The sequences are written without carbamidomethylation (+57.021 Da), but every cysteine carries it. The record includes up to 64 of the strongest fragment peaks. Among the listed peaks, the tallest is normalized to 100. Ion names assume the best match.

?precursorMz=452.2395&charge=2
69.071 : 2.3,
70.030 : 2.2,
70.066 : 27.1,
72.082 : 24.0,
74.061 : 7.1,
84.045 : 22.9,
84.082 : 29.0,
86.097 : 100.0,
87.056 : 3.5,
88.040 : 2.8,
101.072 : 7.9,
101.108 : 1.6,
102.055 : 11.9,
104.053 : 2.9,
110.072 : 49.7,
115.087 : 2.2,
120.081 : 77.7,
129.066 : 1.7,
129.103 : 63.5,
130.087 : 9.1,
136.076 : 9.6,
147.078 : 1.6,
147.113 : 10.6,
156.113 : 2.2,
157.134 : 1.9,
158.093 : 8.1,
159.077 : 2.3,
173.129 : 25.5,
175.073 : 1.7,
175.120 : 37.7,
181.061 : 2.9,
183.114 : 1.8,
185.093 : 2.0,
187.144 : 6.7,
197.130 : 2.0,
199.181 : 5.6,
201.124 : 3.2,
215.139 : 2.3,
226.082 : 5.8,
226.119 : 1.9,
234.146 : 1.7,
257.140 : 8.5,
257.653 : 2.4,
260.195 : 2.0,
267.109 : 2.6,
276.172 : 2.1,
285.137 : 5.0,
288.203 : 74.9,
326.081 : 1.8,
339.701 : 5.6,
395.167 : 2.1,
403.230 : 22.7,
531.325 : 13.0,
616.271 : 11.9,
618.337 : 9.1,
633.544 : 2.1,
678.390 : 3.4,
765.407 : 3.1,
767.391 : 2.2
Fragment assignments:
y1 +R: 175.120
y2 +L: 288.203
y3 +D: 403.230
y4 +K: 531.325
y5 +F: 678.390
y5²⁺: 339.701
b2 +[-17.0265]-QN: 226.082
b5 +FKD: 616.271
y1-NH3: 158.093
y4-NH3²⁺: 257.653
a1: 84.045
internal-FK: 276.172
imm. K-NH3: 84.082
imm. L/I: 86.097
imm. N: 87.056
imm. D: 88.040
imm. Q: 101.072
imm. K: 101.108
imm. F: 120.081
Peptide candidates:
1. [-17.0265]-QNFKDLR (confidence 99%)
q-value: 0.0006
Protein: Major vault protein (Mvp, Q9EQK5)
Position in protein: 233-239
Measured neutral mass: 902.464 Da
Order not fixed by the main ion series: Q1-N2

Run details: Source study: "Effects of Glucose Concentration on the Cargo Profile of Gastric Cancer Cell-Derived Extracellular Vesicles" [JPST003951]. This one is from Mus musculus. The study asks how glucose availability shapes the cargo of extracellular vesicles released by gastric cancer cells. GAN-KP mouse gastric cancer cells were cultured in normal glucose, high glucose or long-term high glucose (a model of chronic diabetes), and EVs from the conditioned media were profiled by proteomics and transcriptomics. Sample conditions: strain: GAN-KP gastric cancer cells; material: extracellular vesicles from conditioned medium. The proteins had been digested by trypsin. For these measurements the instrument was Q Exactive.